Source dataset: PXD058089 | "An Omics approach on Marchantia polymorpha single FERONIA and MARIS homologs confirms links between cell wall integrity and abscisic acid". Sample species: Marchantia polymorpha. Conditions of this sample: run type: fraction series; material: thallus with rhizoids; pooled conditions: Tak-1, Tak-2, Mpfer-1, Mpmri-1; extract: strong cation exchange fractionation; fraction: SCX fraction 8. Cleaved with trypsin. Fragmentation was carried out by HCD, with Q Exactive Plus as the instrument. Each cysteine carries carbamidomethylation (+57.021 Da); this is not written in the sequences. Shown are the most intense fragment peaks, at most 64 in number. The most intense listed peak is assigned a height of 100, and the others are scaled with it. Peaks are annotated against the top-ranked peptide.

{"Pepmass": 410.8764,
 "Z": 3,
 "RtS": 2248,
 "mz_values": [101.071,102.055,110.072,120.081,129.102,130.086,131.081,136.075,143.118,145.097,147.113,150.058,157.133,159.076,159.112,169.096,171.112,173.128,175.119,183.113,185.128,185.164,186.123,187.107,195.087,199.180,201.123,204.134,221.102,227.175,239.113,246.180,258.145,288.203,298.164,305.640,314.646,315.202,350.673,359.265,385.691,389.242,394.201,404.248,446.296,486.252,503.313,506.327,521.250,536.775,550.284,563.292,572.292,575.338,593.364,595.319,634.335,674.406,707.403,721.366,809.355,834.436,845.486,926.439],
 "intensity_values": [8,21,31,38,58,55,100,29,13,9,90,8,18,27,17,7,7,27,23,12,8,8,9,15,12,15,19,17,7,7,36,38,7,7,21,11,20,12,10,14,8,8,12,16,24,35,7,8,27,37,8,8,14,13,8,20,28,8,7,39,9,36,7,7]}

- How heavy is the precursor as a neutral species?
  By the relation M = (m/z − 1.00728) × 3, M is 1229.607 Da.

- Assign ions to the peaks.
  147.113 = y1 +K; 246.180 = y2 +V; 359.265 = y3 +L; 446.296 = y4 +S; 575.338 = y5 +E; 674.406 = y6 +V; 834.436 = y7 +C; 486.252 = y8^2+ +H; 536.775 = y9^2+ +T; 572.292 = y10^2+ +A; 159.076 = b2 +SA; 129.102 = y1-H2O; 130.086 = y1-NH3; 563.292 = y10-H2O^2+; 131.081 = a2; 173.128 = internal SL-CO; 183.113 = internal SL-H2O; 201.123 = internal SL; 221.102 = internal TH-H2O; 239.113 = internal TH; 102.055 = imm(E); 110.072 = imm(H)

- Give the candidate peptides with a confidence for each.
  SATHCVESLVK (prob. 99%)

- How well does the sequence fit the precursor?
  Computed m/z 410.8764, giving 0.0 ppm error.

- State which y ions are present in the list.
  y1, y2, y3, y4, y5, y6, y7, y8, y9 and y10.